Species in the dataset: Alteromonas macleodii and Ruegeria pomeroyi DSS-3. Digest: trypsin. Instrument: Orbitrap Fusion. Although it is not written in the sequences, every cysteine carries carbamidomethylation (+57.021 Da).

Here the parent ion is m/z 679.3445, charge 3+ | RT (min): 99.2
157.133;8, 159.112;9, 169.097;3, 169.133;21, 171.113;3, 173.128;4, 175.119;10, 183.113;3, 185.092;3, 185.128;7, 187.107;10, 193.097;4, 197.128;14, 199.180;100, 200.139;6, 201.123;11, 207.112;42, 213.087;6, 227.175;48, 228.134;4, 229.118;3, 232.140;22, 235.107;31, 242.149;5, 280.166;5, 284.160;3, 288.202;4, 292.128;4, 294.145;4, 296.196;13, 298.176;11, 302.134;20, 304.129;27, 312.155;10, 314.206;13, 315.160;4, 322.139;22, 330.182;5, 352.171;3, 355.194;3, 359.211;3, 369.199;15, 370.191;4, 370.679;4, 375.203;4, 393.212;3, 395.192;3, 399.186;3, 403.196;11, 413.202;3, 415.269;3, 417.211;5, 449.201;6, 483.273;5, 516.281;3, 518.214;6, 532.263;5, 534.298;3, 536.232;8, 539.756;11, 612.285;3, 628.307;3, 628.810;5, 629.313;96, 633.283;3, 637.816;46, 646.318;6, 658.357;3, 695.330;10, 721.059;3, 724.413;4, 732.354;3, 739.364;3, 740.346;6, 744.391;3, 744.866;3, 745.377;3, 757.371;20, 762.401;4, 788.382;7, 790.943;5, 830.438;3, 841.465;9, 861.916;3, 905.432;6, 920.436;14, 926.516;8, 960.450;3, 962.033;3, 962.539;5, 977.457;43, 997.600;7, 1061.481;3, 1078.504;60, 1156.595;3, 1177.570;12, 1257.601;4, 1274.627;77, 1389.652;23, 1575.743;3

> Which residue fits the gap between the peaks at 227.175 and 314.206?
gap=87.031; residue=serine (S); residue mass=87.032

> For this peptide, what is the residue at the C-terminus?
Arginine, symbol R.

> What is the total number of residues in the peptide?
18 residues.

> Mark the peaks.
175.119  y1
232.140  y2
369.199  y3
532.263  y4
629.313  y5
315.160  y5^2
757.371  y6
920.436  y7
977.457  y8
1078.504  y9
539.756  y9^2
1177.570  y10
1274.627  y11
637.816  y11^2
1389.652  y12
695.330  y12^2
744.866  y13^2
1575.743  y14
788.382  y14^2
861.916  y15^2
905.432  y16^2
227.175  b2
314.206  b3
762.401  b7
352.171  y3-NH3
612.285  y5-NH3
740.346  y6-NH3
370.679  y6-NH3^2
1061.481  y9-NH3
1257.601  y11-NH3
628.810  y11-H2O^2
296.196  b3-H2O
744.391  b7-H2O
199.180  a2
159.112  int. SV-CO
169.097  int. SV-H2O
169.133  int. PV-CO
173.128  int. LS-CO
183.113  int. LS-H2O
185.092  int. DP-CO
187.107  int. SV
197.128  int. PV
201.123  int. LS
207.112  int. SF-CO
213.087  int. DP
235.107  int. SF
280.166  int. PVT-H2O
292.128  int. YQ
298.176  int. PVT
302.134  int. SVD
304.129  int. SFS-H2O
312.155  int. VDP
322.139  int. SFS
355.194  int. PVTG
399.186  int. SVDP
413.202  int. DPVT
449.201  int. FSVD
646.318  int. PVTGYQ

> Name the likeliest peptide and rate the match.
ILSFSVDPVTGYQPYHGR (confidence 99%)

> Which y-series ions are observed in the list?
y1, y2, y3, y4, y5, y6, y7, y8, y9, y10, y11, y12, y13, y14, y15 and y16.

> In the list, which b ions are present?
b2, b3 and b7.

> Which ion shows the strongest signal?
That peak, m/z 199.180, is a2: the first 2 residues (IL), charge 1+, minus CO.